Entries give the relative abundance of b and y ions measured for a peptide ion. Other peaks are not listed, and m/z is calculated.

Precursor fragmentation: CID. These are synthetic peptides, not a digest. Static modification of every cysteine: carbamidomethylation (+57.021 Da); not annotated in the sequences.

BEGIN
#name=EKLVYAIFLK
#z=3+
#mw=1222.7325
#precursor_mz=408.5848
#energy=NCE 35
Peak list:
  147.113 27 = y1
  186.118 2 = b3 2+
  204.136 6 = y3 2+
  258.145 3 = b2
  260.197 54 = y2
  260.678 54 = y4 2+
  296.197 55 = y5 2+
  317.184 12 = b5 2+
  352.703 19 = b6 2+
  371.229 3 = b3
  377.729 82 = y6 2+
  407.265 3 = y3
  409.245 1 = b7 2+
  427.263 3 = y7 2+
  470.297 9 = b4
  482.779 17 = b8 2+
  483.805 4 = y8 2+
  520.349 100 = y4
  539.321 9 = b9 2+
  547.852 8 = y9 2+
  591.386 74 = y5
  633.361 5 = b5
  704.398 10 = b6
  754.450 14 = y6
  817.482 1 = b7
  853.518 1 = y7
  964.550 1 = b8
  966.602 1 = y8
END

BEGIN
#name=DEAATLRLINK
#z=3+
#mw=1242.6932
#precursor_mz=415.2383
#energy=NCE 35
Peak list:
  131.081 1 = y2 2+
  147.113 1 = y1
  244.166 1 = y4 2+
  245.077 25 = b2
  261.156 1 = y2
  316.114 5 = b3
  322.216 2 = y5 2+
  374.240 2 = y3
  378.758 5 = y6 2+
  379.196 5 = b7 2+
  387.151 5 = b4
  429.282 8 = y7 2+
  464.801 24 = y8 2+
  487.324 2 = y4
  488.199 1 = b5
  492.280 3 = b9 2+
  500.319 100 = y9 2+
  549.301 1 = b10 2+
  564.840 1 = y10 2+
  601.283 1 = b6
  643.425 1 = y5
  756.509 1 = y6
  757.384 1 = b7
  857.557 1 = y7
  870.468 1 = b8
  928.594 1 = y8
  983.552 1 = b9
END

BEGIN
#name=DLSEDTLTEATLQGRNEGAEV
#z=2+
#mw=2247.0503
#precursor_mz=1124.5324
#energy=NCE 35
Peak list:
  316.150 1 = b3
  318.166 1 = y3
  375.187 1 = y4
  445.193 2 = b4
  504.230 2 = y5
  560.220 3 = b5
  587.297 1 = y11 2+
  618.273 7 = y6
  661.268 5 = b6
  687.336 1 = y13 2+
  774.352 24 = b7
  774.374 24 = y7
  794.402 1 = y15 2+
  815.900 2 = b15 2+
  831.396 95 = y8
  875.399 10 = b8
  902.440 2 = y17 2+
  937.442 21 = b17 2+
  959.454 64 = y9
  965.953 11 = b18 2+
  966.961 3 = y18 2+
  1001.472 51 = b19 2+
  1004.442 12 = b9
  1010.477 10 = y19 2+
  1065.993 100 = b20 2+
  1067.019 17 = y20 2+
  1072.538 37 = y10
  1075.479 19 = b10
  1173.586 44 = y11
  1176.527 13 = b11
  1244.623 38 = y12
  1289.611 13 = b12
  1373.666 22 = y13
  1417.669 16 = b13
  1474.691 38 = b14
  1474.713 38 = y14
  1587.797 6 = y15
  1630.792 17 = b15
  1688.845 4 = y16
  1744.835 9 = b16
  1803.872 2 = y17
  1873.877 12 = b17
  1930.899 2 = b18
  1932.915 1 = y18
END

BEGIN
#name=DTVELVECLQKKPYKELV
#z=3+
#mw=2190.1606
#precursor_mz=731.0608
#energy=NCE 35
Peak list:
  217.082 1 = b2
  231.170 1 = y2
  316.150 2 = b3
  326.189 1 = y5 2+
  360.213 1 = y3
  374.716 1 = y6 2+
  438.763 2 = y7 2+
  445.193 7 = b4
  488.308 1 = y4
  558.277 8 = b5
  566.840 2 = y9 2+
  623.382 3 = y10 2+
  651.371 1 = y5
  657.345 4 = b6
  658.332 3 = b11 2+
  703.397 15 = y11 2+
  722.379 2 = b12 2+
  748.424 15 = y6
  767.919 18 = y12 2+
  786.388 1 = b7
  817.453 62 = y13 2+
  852.437 1 = b14 2+
  873.995 69 = y14 2+
  876.519 4 = y7
  916.485 8 = b15 2+
  938.516 100 = y15 2+
  946.419 1 = b8
  981.006 9 = b16 2+
  988.050 46 = y16 2+
  1004.614 1 = y8
  1037.548 12 = b17 2+
  1038.574 5 = y17 2+
  1059.503 1 = b9
  1132.672 1 = y9
  1187.561 1 = b10
  1245.757 1 = y10
  1315.656 1 = b11
  1405.787 1 = y11
  1443.751 1 = b12
  1534.830 1 = y12
END

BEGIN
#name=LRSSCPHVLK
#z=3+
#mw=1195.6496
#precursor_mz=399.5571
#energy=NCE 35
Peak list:
  147.113 12 = y1
  179.116 1 = b3 2+
  222.632 1 = b4 2+
  248.666 2 = y4 2+
  260.197 7 = y2
  270.192 4 = b2
  297.192 19 = y5 2+
  302.647 5 = b5 2+
  351.174 4 = b6 2+
  357.224 2 = b3
  359.265 15 = y3
  377.207 3 = y6 2+
  419.703 100 = b7 2+
  444.257 10 = b4
  464.239 4 = y8 2+
  469.237 85 = b8 2+
  496.324 11 = y4
  525.779 76 = b9 2+
  542.290 5 = y9 2+
  593.377 28 = y5
  604.287 23 = b5
  701.340 1 = b6
  753.408 1 = y6
  838.399 4 = b7
  840.440 1 = y7
  927.472 1 = y8
  937.467 1 = b8
END

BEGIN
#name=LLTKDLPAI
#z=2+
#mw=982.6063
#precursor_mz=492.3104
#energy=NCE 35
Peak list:
  203.139 2 = y2
  227.175 31 = b2
  286.176 1 = b5 2+
  300.192 38 = y3
  328.223 3 = b3
  342.718 1 = b6 2+
  379.226 1 = y7 2+
  391.245 9 = b7 2+
  413.276 9 = y4
  426.763 27 = b8 2+
  435.768 4 = y8 2+
  456.318 2 = b4
  528.303 1 = y5
  571.345 2 = b5
  656.398 6 = y6
  684.429 44 = b6
  757.445 100 = y7
  781.482 3 = b7
  852.519 46 = b8
  870.529 4 = y8
END

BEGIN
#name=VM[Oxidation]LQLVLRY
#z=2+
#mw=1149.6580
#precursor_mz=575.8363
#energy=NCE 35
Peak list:
  182.081 1 = y1
  247.111 11 = b2
  332.213 1 = y5 2+
  338.182 18 = y2
  360.195 7 = b3
  451.266 19 = y3
  485.299 100 = b8 2+
  488.254 7 = b4
  526.302 4 = y8 2+
  550.335 16 = y4
  601.338 9 = b5
  663.419 15 = y5
  700.406 12 = b6
  791.477 14 = y6
  813.490 10 = b7
  904.561 38 = y7
  969.591 3 = b8
  1051.597 1 = y8
END

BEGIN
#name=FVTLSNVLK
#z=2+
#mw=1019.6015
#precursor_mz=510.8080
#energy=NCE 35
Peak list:
  147.113 1 = y1
  247.144 24 = b2
  260.197 1 = y2
  337.216 1 = y6 2+
  348.192 6 = b3
  359.265 1 = y3
  387.740 2 = y7 2+
  437.274 1 = y8 2+
  461.276 2 = b4
  473.308 3 = y4
  548.308 1 = b5
  560.340 13 = y5
  662.351 1 = b6
  673.424 10 = y6
  761.419 1 = b7
  774.472 100 = y7
  873.540 1 = y8
  874.503 3 = b8
END

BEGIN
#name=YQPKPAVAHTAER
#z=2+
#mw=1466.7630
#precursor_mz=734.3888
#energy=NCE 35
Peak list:
  292.129 7 = b2
  304.162 1 = y2
  375.199 1 = y3
  427.728 1 = y8 2+
  476.246 19 = y4
  476.254 19 = y9 2+
  496.769 1 = b9 2+
  588.828 93 = y11 2+
  613.305 3 = y5
  614.330 1 = b5
  647.333 1 = b12 2+
  652.857 1 = y12 2+
  684.342 13 = y6
  685.367 5 = b6
  783.411 2 = y7
  784.435 2 = b7
  854.448 1 = y8
  855.472 1 = b8
  951.501 100 = y9
  992.531 2 = b9
  1079.596 2 = y10
  1093.579 1 = b10
  1164.616 1 = b11
  1176.648 38 = y11
  1293.659 1 = b12
END

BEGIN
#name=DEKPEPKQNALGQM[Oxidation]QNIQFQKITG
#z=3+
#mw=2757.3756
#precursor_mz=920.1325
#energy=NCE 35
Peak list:
  290.171 2 = y3
  300.137 1 = b5 2+
  347.200 1 = y6 2+
  373.172 3 = b3
  411.229 1 = y7 2+
  418.266 10 = y4
  470.225 2 = b4
  524.793 1 = y9 2+
  533.762 1 = b9 2+
  546.325 5 = y5
  569.280 3 = b10 2+
  599.267 18 = b5
  625.822 7 = b11 2+
  654.333 4 = b12 2+
  662.340 2 = y11 2+
  693.393 17 = y6
  696.320 3 = b6
  718.362 10 = b13 2+
  726.369 12 = y12 2+
  754.880 4 = y13 2+
  791.880 7 = b14 2+
  811.422 7 = y14 2+
  821.452 17 = y7
  824.415 12 = b7
  855.909 60 = b15 2+
  934.536 6 = y8
  952.473 9 = b8
  967.991 6 = y17 2+
  969.473 29 = b17 2+
  1033.502 38 = b18 2+
  1048.579 15 = y9
  1066.516 5 = b9
  1107.036 22 = b19 2+
  1137.553 7 = b10
  1145.086 3 = y20 2+
  1171.066 66 = b20 2+
  1176.637 6 = y10
  1193.613 100 = y21 2+
  1235.113 37 = b21 2+
  1250.638 10 = b11
  1257.660 2 = y22 2+
  1291.655 6 = b22 2+
  1307.659 4 = b12
  1323.673 5 = y11
  1435.718 4 = b13
  1451.731 1 = y12
  1508.753 5 = y13
  1582.753 1 = b14
  1621.837 1 = y14
  1692.874 1 = y15
  1710.812 1 = b15
  1806.917 1 = y16
  1937.939 1 = b17
END

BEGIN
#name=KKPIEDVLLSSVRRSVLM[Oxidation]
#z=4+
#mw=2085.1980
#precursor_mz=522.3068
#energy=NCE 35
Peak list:
  156.450 1 = b4 3+
  166.053 1 = y1
  199.464 1 = b5 3+
  234.171 1 = b4 2+
  237.806 1 = b6 3+
  257.197 1 = b2
  270.829 1 = b7 3+
  279.137 1 = y2
  298.692 2 = b5 2+
  308.524 1 = b8 3+
  311.173 1 = y5 2+
  346.218 1 = b9 3+
  354.250 1 = b3
  356.205 5 = b6 2+
  375.229 1 = b10 3+
  378.206 1 = y3
  388.557 3 = y10 3+
  389.224 2 = y6 2+
  404.240 1 = b11 3+
  405.740 9 = b7 2+
  426.252 7 = y11 3+
  437.262 1 = b12 3+
  438.758 1 = y7 2+
  459.275 3 = y12 3+
  462.282 6 = b8 2+
  465.238 4 = y4
  467.334 2 = b4
  482.274 4 = y8 2+
  489.296 1 = b13 3+
  497.617 2 = y13 3+
  525.790 3 = y9 2+
  540.631 1 = y14 3+
  541.330 1 = b14 3+
  562.340 1 = b10 2+
  570.340 1 = b15 3+
  578.326 1 = y15 3+
  582.332 53 = y10 2+
  596.377 3 = b5
  603.363 1 = b16 3+
  605.856 1 = b11 2+
  610.677 5 = y16 3+
  621.339 1 = y5
  638.874 100 = y11 2+
  641.058 2 = b17 3+
  653.375 11 = y17 3+
  655.390 1 = b12 2+
  688.408 21 = y12 2+
  711.404 3 = b6
  733.440 1 = b13 2+
  745.922 26 = y13 2+
  777.440 1 = y6
  810.443 5 = y14 2+
  810.472 5 = b7
  811.491 2 = b14 2+
  866.985 1 = y15 2+
  876.508 1 = y7
  904.541 1 = b16 2+
  915.511 1 = y16 2+
  923.556 1 = b8
  963.540 1 = y8
  1050.572 1 = y9
  1123.672 1 = b10
END

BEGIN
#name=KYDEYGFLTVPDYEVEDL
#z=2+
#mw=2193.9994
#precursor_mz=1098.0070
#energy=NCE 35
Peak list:
  376.171 1 = y3
  407.193 1 = b3
  475.240 1 = y4
  536.235 1 = b4
  559.264 1 = b9 2+
  604.282 5 = y5
  657.324 1 = b11 2+
  699.298 2 = b5
  714.838 1 = b12 2+
  756.320 1 = b6
  767.346 1 = y6
  796.369 1 = b13 2+
  860.891 1 = b14 2+
  882.373 1 = y7
  903.388 9 = b7
  979.425 100 = y8
  1016.472 12 = b8
  1032.460 7 = b17 2+
  1078.494 10 = y9
  1117.520 11 = b9
  1179.542 7 = y10
  1216.589 99 = b10
  1292.626 6 = y11
  1313.641 1 = b11
  1428.668 1 = b12
  1439.694 1 = y12
  1496.716 2 = y13
  1591.731 2 = b13
  1659.779 1 = y14
  1720.774 2 = b14
  1788.821 1 = y15
  1819.843 2 = b15
  1903.848 1 = y16
  1948.885 1 = b16
END

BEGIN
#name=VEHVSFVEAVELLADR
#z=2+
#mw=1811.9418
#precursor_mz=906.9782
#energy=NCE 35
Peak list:
  290.146 1 = y2
  361.183 7 = y3
  366.177 26 = b3
  443.753 1 = y8 2+
  465.246 21 = b4
  474.267 9 = y4
  499.751 1 = b9 2+
  508.275 1 = y9 2+
  549.285 1 = b10 2+
  552.278 10 = b5
  587.351 13 = y5
  613.806 1 = b11 2+
  670.348 1 = b12 2+
  699.346 21 = b6
  716.394 25 = y6
  724.393 1 = y13 2+
  762.409 1 = b14 2+
  792.923 38 = y14 2+
  798.414 26 = b7
  815.462 19 = y7
  857.444 3 = y15 2+
  886.499 17 = y8
  927.457 14 = b8
  998.494 18 = b9
  1015.542 52 = y9
  1097.563 18 = b10
  1114.610 50 = y10
  1226.605 10 = b11
  1261.679 32 = y11
  1339.689 8 = b12
  1348.711 100 = y12
  1447.779 21 = y13
  1452.773 8 = b13
  1523.810 3 = b14
  1584.838 1 = y14
  1638.837 2 = b15
  1713.881 1 = y15
END